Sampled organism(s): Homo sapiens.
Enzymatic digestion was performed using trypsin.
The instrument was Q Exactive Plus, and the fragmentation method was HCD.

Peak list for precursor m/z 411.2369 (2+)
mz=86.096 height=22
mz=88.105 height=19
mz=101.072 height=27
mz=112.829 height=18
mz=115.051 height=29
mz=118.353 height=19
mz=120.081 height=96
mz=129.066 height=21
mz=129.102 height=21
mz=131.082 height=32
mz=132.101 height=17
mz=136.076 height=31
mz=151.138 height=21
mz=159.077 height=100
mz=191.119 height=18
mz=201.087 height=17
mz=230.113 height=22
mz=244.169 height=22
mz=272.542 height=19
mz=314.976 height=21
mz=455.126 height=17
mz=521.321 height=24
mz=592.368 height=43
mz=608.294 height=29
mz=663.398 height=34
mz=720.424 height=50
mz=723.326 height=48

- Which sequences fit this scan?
  TGAAEGLAK(+4)
ID confidence: secure, 99%

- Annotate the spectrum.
  imm(L/I) = 86.096; internal GA-CO = 101.072; internal GA = 129.066; a2 = 131.082; y1 = 151.138; b2 = 159.077; internal AE = 201.087; b3 = 230.113; y5 = 521.321; y6 = 592.368; y7 = 663.398; y8 = 720.424

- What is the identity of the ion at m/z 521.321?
  Assignment for m/z 521.321: y5, i.e. the last 5 residues (EGLAK), charge 1+.

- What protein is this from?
  Condensin complex subunit 3 (NCAPG, Q9BPX3), residues 709 to 717.

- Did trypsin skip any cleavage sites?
  Count: 0.

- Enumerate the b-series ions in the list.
  b2 and b3.